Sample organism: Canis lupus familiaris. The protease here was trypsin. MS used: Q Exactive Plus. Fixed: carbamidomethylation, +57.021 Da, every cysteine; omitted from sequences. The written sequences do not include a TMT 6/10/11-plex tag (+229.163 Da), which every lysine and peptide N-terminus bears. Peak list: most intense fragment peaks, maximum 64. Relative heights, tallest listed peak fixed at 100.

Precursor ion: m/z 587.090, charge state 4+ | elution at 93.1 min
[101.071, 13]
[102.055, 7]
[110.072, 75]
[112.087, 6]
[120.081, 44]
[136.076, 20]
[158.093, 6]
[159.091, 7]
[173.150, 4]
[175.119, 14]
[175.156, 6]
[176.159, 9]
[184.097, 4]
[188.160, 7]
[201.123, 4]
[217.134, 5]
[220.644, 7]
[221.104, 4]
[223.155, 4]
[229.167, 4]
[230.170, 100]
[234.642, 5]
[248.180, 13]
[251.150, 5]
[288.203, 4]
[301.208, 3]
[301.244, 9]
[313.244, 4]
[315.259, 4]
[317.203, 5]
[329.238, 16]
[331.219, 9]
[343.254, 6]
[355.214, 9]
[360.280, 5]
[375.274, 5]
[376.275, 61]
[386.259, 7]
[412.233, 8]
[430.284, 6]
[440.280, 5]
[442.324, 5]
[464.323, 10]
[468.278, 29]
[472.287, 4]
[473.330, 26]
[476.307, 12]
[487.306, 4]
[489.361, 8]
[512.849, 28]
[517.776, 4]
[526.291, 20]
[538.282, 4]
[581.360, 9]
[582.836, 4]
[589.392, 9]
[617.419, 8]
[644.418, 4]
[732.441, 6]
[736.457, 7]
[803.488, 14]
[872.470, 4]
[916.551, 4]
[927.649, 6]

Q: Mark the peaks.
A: imm. Q 101.071, imm. H 110.072, cleaved tag 230.170, b2 2+ 234.642, b1 331.219, b4 2+ 355.214, y1 376.275, b5 2+ 412.233, a2 440.280, b2 468.278, y2 489.361, b7-NH3 2+ 517.776, b7 2+ 526.291, b3 581.360, b8 2+ 582.836, y3 617.419, y4 732.441, y5 803.488

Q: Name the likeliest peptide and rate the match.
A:
* THIQNIDIQHLADQLK	99%

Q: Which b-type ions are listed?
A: b1, b2, b3, b4, b5, b7 and b8.

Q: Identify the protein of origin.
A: Apolipoprotein B (APOB, A0A8I3S4D1), residues 2266 to 2281.

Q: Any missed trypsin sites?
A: Count: 0.

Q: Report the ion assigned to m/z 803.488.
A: The identity of the m/z 803.488 peak is y5: the last 5 residues (ADQLK), charge 1+.